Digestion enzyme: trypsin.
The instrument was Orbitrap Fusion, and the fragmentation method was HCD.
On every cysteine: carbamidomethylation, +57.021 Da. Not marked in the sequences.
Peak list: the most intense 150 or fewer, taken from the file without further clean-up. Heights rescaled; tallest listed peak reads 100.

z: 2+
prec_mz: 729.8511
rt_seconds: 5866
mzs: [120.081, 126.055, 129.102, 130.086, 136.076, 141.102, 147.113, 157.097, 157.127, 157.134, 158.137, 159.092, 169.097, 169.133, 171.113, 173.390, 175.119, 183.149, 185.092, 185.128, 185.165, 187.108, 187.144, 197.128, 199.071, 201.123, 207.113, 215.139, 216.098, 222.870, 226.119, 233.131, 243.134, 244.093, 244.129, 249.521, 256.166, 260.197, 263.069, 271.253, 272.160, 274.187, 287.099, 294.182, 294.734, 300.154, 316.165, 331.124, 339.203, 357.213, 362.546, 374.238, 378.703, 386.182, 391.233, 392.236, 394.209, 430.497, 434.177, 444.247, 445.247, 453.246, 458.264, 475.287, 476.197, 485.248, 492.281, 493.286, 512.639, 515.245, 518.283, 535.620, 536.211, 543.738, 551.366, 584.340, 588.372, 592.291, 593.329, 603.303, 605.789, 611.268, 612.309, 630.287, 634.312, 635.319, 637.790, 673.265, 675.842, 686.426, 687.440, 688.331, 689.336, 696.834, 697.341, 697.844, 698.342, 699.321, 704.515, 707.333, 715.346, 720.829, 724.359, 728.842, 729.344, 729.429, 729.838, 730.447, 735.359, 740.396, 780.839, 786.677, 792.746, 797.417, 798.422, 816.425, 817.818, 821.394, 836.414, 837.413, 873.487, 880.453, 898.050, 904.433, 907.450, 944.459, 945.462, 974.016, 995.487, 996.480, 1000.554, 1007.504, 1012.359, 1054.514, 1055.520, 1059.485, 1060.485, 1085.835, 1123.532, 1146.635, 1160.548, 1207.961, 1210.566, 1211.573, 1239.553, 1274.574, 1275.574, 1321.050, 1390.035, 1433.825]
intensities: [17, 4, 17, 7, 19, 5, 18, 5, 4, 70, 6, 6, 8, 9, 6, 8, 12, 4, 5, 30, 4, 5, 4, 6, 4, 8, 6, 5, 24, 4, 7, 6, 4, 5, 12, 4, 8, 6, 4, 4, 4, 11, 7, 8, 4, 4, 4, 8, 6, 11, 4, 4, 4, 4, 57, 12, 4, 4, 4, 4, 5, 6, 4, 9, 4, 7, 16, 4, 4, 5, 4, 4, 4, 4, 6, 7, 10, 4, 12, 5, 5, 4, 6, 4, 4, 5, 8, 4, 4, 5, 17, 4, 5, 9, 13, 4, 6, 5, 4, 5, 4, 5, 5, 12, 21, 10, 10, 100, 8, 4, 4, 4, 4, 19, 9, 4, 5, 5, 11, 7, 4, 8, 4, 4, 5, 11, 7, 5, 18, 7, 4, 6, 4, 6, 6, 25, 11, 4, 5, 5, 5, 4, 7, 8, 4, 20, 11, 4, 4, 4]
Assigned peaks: y1 +K = 147.11; y2 +F = 294.18; y3 +P = 391.23; y4 +T = 492.28; y5 +T = 593.33; y6 +F = 740.40; y7 +G = 797.42; y8 +M(+15.99) = 944.46; y9 +D = 1059.49; y11 +SQ = 1274.57; y11 2+ = 637.79; b2 +AI = 185.13; b3 +S = 272.16; b5 +QD = 515.25; y1-H2O = 129.10; y1-NH3 = 130.09; y8-CH4SO = 880.45; y9-CH4SO = 995.49; y11-CH4SO = 1210.57; y11-CH4SO 2+ = 605.79; a2 = 157.13; internal TTP = 300.15; internal SQD = 331.12; immonium F = 120.08; a2 isotope = 158.14; y3 isotope = 392.24; y4 isotope = 493.29; y7 isotope = 798.42; y8 isotope = 945.46; y9 isotope = 1060.49; y11-CH4SO isotope = 1211.57; y11 isotope = 1275.57
Interpretation: AISQDM(+15.99)GFTTPFK
Match probability: 70%
Could also be: ALSQDM(+15.99)GFTTPFK 25%